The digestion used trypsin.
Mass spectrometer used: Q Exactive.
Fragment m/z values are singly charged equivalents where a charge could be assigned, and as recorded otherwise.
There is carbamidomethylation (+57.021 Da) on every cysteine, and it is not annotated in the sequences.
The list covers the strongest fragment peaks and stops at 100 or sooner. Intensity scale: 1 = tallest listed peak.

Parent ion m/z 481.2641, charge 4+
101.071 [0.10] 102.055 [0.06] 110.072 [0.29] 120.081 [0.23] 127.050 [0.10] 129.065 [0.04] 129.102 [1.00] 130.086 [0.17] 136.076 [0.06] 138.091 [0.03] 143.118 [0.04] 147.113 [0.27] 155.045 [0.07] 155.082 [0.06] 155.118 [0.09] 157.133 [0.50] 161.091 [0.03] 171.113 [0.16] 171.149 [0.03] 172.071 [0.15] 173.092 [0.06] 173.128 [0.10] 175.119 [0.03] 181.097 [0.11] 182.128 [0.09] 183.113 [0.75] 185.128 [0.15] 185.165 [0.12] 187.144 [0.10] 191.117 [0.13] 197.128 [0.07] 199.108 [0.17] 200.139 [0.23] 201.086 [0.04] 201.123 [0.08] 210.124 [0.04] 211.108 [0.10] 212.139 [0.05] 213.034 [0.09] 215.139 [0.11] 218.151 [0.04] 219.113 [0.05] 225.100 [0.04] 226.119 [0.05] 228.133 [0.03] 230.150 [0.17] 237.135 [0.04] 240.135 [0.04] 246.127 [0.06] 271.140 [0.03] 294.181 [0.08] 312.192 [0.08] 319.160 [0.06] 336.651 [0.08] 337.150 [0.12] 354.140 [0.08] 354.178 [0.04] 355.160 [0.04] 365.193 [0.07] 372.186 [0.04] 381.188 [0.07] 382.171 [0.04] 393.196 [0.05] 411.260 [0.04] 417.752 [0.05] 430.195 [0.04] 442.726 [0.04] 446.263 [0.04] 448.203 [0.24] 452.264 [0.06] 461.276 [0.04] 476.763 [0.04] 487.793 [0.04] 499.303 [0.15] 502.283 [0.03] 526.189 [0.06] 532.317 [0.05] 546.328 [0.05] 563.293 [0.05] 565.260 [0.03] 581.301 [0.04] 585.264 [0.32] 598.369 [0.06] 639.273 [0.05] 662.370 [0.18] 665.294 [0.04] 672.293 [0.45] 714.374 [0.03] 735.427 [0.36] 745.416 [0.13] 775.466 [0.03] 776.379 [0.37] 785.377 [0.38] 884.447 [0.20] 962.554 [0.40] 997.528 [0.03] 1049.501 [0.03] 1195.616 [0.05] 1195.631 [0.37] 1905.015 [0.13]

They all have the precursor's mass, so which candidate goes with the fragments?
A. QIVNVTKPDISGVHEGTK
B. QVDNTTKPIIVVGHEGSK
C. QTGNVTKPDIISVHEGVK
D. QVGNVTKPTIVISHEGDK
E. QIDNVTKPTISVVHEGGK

(D)
Matched b and y fragment ions: 1 for A, 5 for B, 2 for C, 14 for D and 2 for E.

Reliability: 99%
Annotated peaks: y1 at 147.113, y3 at 319.160, y4 at 448.203, y5 at 585.264, y6 at 672.293, y6++ at 336.651, y7 at 785.377, y7++ at 393.196, y8 at 884.447, y8++ at 442.726, y9 at 997.528, y11 at 1195.631, y12++ at 662.370, b2 at 228.133, y1-H2O at 129.102, y1-NH3 at 130.086, y4-H2O at 430.195, b2-H2O at 210.124, b2-NH3 at 211.108, b4-H2O at 381.188, b4-NH3 at 382.171, b6-H2O at 581.301, a1 at 101.071, a2 at 200.139, parent-H2O++++ at 476.763, int VGN at 271.140, int PTI-H2O at 294.181, int PTI at 312.192, int SHE at 354.140, int GNVT at 372.186, int PTIV at 411.260, imm(E) at 102.055, imm(H) at 110.072